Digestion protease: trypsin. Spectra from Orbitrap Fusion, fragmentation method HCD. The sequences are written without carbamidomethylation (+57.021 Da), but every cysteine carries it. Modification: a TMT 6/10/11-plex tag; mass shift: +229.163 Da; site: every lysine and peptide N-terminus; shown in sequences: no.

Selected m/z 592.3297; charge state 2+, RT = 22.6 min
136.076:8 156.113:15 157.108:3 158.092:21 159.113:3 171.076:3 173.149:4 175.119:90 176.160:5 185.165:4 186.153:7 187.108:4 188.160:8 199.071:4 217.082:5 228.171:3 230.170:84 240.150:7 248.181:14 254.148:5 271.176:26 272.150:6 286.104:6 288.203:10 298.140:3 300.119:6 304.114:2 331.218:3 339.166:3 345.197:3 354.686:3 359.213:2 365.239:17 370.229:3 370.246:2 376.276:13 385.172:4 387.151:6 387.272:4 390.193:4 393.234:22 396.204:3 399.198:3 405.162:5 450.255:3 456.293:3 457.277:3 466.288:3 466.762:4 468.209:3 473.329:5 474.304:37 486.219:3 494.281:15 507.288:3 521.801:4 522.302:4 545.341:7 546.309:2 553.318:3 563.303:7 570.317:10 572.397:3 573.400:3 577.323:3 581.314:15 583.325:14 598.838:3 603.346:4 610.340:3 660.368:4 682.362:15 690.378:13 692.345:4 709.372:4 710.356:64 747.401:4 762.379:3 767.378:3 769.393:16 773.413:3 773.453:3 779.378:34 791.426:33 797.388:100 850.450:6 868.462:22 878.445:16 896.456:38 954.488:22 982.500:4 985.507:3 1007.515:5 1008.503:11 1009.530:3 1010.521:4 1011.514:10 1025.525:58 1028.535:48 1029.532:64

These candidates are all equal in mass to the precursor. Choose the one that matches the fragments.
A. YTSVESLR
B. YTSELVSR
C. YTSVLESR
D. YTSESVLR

D, peptide YTSESVLR.

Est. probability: 99%
Peak labels:
136.08,imm. Y
157.11,y1-H2O
158.09,y1-NH3
159.11,SV-CO internal
175.12,y1
187.11,SV internal
199.07,SE-H2O internal
217.08,SE internal
230.17,whole tag
271.18,y2-NH3
286.10,SES-H2O internal
288.20,y2
304.11,SES internal
365.24,a1
370.25,y3-NH3
387.27,y3
393.23,b1
405.16,TSES internal
456.29,y4-H2O
457.28,y4-NH3
466.29,a2
474.30,y4
494.28,b2
553.32,a3
563.30,b3-H2O
581.31,b3
583.33,p-H2O++
603.35,y5
682.36,a4
690.38,y6
692.35,b4-H2O
710.36,b4
769.39,a5
773.41,y7-H2O
779.38,b5-H2O
791.43,y7
797.39,b5
868.46,a6
878.45,b6-H2O
896.46,b6